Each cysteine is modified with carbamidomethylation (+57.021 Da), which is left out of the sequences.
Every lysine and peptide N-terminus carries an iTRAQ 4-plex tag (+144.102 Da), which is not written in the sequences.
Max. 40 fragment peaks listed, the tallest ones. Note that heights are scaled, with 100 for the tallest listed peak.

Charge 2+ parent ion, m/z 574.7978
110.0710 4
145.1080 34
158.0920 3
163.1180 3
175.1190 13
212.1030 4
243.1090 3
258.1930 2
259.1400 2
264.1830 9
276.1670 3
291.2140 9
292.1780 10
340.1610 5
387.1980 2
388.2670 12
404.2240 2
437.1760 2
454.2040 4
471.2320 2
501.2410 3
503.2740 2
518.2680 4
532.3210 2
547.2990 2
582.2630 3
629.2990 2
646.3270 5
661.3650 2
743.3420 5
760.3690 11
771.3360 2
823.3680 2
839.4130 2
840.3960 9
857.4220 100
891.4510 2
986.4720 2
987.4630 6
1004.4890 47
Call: FPNQNQTR [confident, 99%]
Explained intensity: 70% | Cleavages seen: 7 of 7 | Protein match: Cytochrome c oxidase subunit 6B2 (Cox6b2, Q80ZN9) | Position in protein: 23-30 | Organism: Mus musculus | Measured neutral mass: 1147.581 Da | Residues the ladder does not order: none
Fragment matches:
mz,ion
175.12,y1+
276.17,y2+
404.22,y3+
518.27,y4+
646.33,y5+
760.37,y6+
857.42,y7+
292.18,b1+
503.27,b3+
158.09,y1-NH3+
259.14,y2-NH3+
387.20,y3-NH3+
501.24,y4-NH3+
629.30,y5-NH3+
743.34,y6-NH3+
839.41,y7-H2O+
840.40,y7-NH3+
264.18,a1+
212.10,PN internal
243.11,NQ internal
340.16,PNQ internal
454.20,PNQN internal
582.26,PNQNQ internal
145.11,intact tag

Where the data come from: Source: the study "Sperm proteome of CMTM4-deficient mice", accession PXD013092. Material from Mus musculus was analysed. Conditions of this sample: material: sperm; itraq mix: Cmtm4 knockout and wild type. Enzyme: trypsin. Mass spectrometer: Q Exactive.